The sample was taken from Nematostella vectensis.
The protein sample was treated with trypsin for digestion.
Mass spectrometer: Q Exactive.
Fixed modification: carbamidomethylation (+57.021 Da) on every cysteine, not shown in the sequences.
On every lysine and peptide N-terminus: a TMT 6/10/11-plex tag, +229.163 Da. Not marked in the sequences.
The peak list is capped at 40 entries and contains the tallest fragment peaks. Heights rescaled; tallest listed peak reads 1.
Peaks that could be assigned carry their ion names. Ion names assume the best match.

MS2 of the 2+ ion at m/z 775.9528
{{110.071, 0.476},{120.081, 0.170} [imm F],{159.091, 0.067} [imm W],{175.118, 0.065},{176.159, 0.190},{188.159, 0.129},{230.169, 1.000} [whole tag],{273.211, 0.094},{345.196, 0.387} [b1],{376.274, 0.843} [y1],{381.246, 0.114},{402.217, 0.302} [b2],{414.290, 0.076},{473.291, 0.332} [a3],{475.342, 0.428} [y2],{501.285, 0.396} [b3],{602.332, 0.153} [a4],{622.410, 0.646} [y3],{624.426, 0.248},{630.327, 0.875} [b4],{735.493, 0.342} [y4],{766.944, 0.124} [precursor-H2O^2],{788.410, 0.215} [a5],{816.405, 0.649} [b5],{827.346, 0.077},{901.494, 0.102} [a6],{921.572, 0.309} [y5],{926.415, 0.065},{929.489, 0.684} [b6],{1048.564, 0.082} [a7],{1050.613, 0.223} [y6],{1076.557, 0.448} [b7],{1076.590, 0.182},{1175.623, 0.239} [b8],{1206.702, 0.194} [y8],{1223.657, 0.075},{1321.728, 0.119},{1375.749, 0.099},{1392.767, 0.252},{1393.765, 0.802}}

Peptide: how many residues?
The peptide is 9 residues long.

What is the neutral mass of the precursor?
Subtract 1.00728 from the m/z and multiply the result by 2: 1549.891 Da.

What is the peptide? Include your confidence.
1) DGVEWLFVK - confident, 99%

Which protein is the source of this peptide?
5'-nucleotidase (NEMVEDRAFT_v1g116849, A7SFU1), residues 138 to 146.

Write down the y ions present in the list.
y1, y2, y3, y4, y5, y6 and y8.

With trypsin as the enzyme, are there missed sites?
Missed cleavages: none.